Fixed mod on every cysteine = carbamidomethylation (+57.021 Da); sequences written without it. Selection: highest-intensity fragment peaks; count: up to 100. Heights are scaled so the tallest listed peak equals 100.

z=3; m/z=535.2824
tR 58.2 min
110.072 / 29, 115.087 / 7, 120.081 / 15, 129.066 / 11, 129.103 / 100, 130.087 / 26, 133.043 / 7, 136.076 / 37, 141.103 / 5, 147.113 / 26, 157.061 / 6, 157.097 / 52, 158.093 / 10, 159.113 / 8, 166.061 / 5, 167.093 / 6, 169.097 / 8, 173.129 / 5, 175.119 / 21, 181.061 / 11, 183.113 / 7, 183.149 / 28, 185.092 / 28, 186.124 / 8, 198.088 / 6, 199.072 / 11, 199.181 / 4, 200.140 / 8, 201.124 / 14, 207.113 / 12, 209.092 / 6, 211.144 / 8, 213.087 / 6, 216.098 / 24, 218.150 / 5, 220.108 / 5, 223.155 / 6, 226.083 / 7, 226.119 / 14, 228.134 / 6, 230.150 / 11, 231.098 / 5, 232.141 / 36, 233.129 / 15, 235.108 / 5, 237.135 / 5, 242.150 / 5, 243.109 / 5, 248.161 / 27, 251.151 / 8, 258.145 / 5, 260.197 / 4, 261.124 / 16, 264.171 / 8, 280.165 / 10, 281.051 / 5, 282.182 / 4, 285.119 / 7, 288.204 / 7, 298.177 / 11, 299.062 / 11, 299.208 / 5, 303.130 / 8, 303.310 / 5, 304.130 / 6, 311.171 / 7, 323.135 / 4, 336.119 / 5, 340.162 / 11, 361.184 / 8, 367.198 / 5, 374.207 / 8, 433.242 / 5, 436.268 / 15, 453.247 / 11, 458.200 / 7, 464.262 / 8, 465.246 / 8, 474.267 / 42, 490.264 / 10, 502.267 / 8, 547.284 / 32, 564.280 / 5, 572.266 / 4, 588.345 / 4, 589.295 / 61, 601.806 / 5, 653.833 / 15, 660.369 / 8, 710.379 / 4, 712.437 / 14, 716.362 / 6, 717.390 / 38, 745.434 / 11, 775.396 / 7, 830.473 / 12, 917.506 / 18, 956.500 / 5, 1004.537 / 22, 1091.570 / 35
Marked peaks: y1 +R at 175.119, y2 +G at 232.141, y3 +E at 361.184, y4 +L at 474.267, y5 +D at 589.295, y6 +K at 717.390, y7 +L at 830.473, y8 +S at 917.506, y9 +S at 1004.537, y10 +S at 1091.570, y12++ +SQ at 653.833, y13++ +L at 710.379, b2 +SP at 185.092, b3 +L at 298.177, y1-NH3 at 158.093, y5-NH3 at 572.266, y11-NH3++ at 601.806, b3-H2O at 280.165, b4-H2O at 367.198, a2 at 157.097, int SQS-H2O at 285.119, int SQS at 303.130
Leading candidate: SPLSQSSSLKDLEGR
How sure: 0.99
Chemical formula: C66H114N20O26 | Precursor mass error: +2.5 ppm | Matched intensity: 34% | Protein match: Envoplakin (Evpl, Q9D952) | Residues: 551-565 | Order taken from the database: S1-P2, S4-Q5

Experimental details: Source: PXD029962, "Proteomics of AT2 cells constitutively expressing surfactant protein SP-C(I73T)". The sample was sourced from Mus musculus. AT2 cells isolated, proteins extracted by MPLEx, reduced, alkylated, trypsin digested, C18 desalted; nanoLC (70 cm C18) on Q Exactive HF-X, data-dependent HCD, label-free. Sample conditions: strain: C57BL/6J; material: isolated lung alveolar type 2 cells; genotype: wild type (WT/CreERT). For digestion, trypsin was used. The experiment used HCD for fragmentation.